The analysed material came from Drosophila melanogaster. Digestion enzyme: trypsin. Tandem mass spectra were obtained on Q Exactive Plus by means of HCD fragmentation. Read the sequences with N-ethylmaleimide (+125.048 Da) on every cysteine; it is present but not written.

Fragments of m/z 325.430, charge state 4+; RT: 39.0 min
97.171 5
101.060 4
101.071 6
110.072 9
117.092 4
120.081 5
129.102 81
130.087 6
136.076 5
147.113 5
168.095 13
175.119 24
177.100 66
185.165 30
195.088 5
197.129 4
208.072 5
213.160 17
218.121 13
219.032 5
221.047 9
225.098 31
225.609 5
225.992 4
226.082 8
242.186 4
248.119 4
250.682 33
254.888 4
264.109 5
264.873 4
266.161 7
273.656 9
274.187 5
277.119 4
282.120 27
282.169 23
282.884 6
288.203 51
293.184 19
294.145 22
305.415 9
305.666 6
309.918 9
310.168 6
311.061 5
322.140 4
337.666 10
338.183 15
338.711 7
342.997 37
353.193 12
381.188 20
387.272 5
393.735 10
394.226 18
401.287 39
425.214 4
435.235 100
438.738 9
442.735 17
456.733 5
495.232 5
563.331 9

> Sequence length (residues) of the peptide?
Number of residues: 11.

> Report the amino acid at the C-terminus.
R, arginine.

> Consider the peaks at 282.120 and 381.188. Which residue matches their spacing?
That is a gap of 99.068, so it matches valine (V) (residue mass 99.068).

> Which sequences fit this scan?
  SHGVNQLKPYR: high

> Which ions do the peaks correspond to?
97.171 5 none
101.060 4 none
101.071 6 Imm-Q
110.072 9 Imm-H
117.092 4 none
120.081 5 none
129.102 81 none
130.087 6 none
136.076 5 Imm-Y
147.113 5 none
168.095 13 none
175.119 24 y1
177.100 66 none
185.165 30 none
195.088 5 none
197.129 4 none
208.072 5 none
213.160 17 none
218.121 13 y3++
219.032 5 none
221.047 9 none
225.098 31 b2
225.609 5 none
225.992 4 none
226.082 8 none
242.186 4 none
248.119 4 b5++
250.682 33 none
254.888 4 none
264.109 5 b3-H2O
264.873 4 none
266.161 7 none
273.656 9 y4-NH3++
274.187 5 none
277.119 4 none
282.120 27 b3
282.169 23 y4++
282.884 6 none
288.203 51 none
293.184 19 none
294.145 22 none
305.415 9 none
305.666 6 none
309.918 9 none
310.168 6 none
311.061 5 none
322.140 4 none
337.666 10 none
338.183 15 y2
338.711 7 y5++
342.997 37 none
353.193 12 a4
381.188 20 b4
387.272 5 none
393.735 10 none
394.226 18 y6-NH3++
401.287 39 none
425.214 4 none
435.235 100 y3
438.738 9 none
442.735 17 none
456.733 5 none
495.232 5 b5
563.331 9 y4

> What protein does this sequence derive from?
Large ribosomal subunit protein eL15 (RpL15, O17445), residues 86 to 96.

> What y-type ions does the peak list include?
y1, y2, y3, y4 and y5.

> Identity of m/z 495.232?
It is b5 at m/z 495.232: the first 5 residues (SHGVN), charge 1+.